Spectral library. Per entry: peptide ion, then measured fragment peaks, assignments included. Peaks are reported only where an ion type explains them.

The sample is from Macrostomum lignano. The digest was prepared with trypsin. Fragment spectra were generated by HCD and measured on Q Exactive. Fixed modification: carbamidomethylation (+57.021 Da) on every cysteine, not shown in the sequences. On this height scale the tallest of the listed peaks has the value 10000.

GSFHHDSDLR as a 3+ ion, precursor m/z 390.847
{110.072, 6982} Imm-H
{112.087, 701} Imm-R-NH3
{117.066, 2314} a_2
{120.081, 5287} Imm-F
{145.061, 1092} b_2
{157.108, 253} y_1-H2O
{158.092, 566} y_1-NH3
{175.119, 3027} y_1
{247.130, 334} HH-CO internal
{253.093, 641} HD internal
{257.139, 839} FH-CO internal
{271.176, 560} y_2-NH3
{275.125, 1193} HH internal
{285.134, 2411} FH internal
{288.203, 10000} y_2
{342.829, 360} y_8 3+
{371.677, 1874} y_6 2+
{371.840, 311} y_9 3+
{403.229, 509} y_3
{422.193, 322} FHH internal
{431.202, 290} y_7-H2O 2+
{440.206, 1891} y_7 2+
{455.151, 1182} HDSD internal
{490.261, 1374} y_4
{513.740, 299} y_8 2+
{605.288, 1959} y_5
{742.347, 2684} y_6
ID confidence: 99%

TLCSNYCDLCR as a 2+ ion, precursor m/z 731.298
{112.087, 342} Imm-R-NH3
{133.043, 6289} Imm-C(cam)
{136.076, 1373} Imm-Y
{175.119, 2620} y_1
{187.144, 10000} a_2
{215.139, 2031} b_2
{220.075, 989} CS-CO internal
{230.059, 339} CS-H2O internal
{248.070, 747} CS internal
{318.123, 532} y_2-NH3
{335.149, 1161} y_2
{344.102, 478} CSN-H2O internal
{362.113, 896} CSN internal
{375.170, 482} b_3
{448.233, 1940} y_3
{563.261, 1262} y_4
{723.290, 2705} y_5
{886.354, 1993} y_6
{983.367, 415} y_7-NH3
{1000.397, 1890} y_7
{1070.401, 353} y_8-NH3
{1087.429, 3489} y_8
{1230.431, 411} y_9-NH3
{1247.460, 3538} y_9
ID confidence: 99%